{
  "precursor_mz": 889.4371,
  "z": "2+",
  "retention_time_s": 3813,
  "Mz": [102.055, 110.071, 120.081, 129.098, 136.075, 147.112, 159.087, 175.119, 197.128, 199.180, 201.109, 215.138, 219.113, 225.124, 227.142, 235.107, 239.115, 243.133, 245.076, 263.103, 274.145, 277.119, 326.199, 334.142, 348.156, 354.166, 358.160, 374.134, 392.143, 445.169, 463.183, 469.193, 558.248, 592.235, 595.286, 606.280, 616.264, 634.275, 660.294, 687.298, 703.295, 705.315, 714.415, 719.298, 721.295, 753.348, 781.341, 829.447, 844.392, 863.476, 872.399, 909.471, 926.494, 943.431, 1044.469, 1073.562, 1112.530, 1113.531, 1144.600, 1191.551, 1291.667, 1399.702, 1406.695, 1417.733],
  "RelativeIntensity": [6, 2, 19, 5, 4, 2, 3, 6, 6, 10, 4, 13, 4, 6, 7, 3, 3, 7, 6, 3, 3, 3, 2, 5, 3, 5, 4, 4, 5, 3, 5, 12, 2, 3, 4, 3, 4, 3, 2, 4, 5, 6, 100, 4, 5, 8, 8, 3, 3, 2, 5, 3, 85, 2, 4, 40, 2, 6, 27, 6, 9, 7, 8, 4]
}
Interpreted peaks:
y1+ +R	175.12
y6+	714.42
y7+ +D	829.45
y8+ +P	926.49
y9+ +F	1073.56
y10+ +A	1144.60
y11+ +F	1291.67
y12+ +D	1406.70
b2+ +EL	243.13
b5+ +EDF	634.28
b6+ +A	705.32
y8-NH3+	909.47
b2-H2O+	225.12
b3-H2O+	354.17
b4-H2O+	469.19
b5-H2O+	616.26
b6-H2O+	687.30
a1+	102.06
a2+	215.14
a5+	606.28
int. FA	219.11
int. DF-CO	235.11
int. ED	245.08
int. DF	263.10
int. DFA	334.14
int. LED	358.16
int. EDF-H2O	374.13
int. EDF	392.14
int. EDFA	463.18
immonium F	120.08
Ranked matches:
1. ELEDFAFPDPETIVR - 99%
Mods: none; Elemental formula: C81H120N18O27; Precursor error: +1.5 ppm; Backbone bonds with an ion: 9 of 14; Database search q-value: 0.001; Residues whose order the peaks leave open: E1-L2, P10-V14

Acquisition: Protein cleavage by trypsin.